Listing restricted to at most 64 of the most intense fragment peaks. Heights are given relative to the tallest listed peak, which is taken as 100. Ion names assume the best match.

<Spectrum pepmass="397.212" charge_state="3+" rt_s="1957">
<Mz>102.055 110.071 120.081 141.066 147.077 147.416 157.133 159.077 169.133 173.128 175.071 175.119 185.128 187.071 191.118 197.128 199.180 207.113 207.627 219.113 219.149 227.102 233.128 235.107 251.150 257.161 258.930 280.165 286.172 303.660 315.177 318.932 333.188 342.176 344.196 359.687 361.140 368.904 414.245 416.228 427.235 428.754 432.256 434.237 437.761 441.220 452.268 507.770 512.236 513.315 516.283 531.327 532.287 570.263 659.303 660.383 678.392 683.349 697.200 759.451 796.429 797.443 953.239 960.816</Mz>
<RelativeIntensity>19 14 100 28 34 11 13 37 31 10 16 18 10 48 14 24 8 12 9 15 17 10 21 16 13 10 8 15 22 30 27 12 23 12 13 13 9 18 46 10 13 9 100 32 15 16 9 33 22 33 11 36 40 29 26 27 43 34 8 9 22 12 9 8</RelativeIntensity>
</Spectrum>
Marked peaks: 175.119 is y1; 333.188 is y3; 432.256 is y4; 531.327 is y5; 678.392 is y6; 437.761 is y8²⁺; 187.071 is b2; 512.236 is b5; 659.303 is b6; 315.177 is y3-H2O; 414.245 is y4-H2O; 207.627 is y4-H2O²⁺; 513.315 is y5-H2O; 257.161 is y5-H2O²⁺; 660.383 is y6-H2O; 759.451 is y7-H2O; 428.754 is y8-H2O²⁺; 159.077 is a2; 169.133 is internal-PV-CO; 197.128 is internal-PV; 227.102 is internal-EP; 344.196 is internal-PVF; 102.055 is imm(E); 120.081 is imm(F)
Matches:
* GEEPVFVVTGR 0.99
Theoretical neutral mass: 1188.6139 Da | Explained intensity: 52% | Neutral mass: 1188.614 Da | Residues whose order the peaks leave open: G1-E2, P4-V5, T9-G10

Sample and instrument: Recorded for this sample: run type: standard. Fragmentation | HCD. Material: synthetic peptides.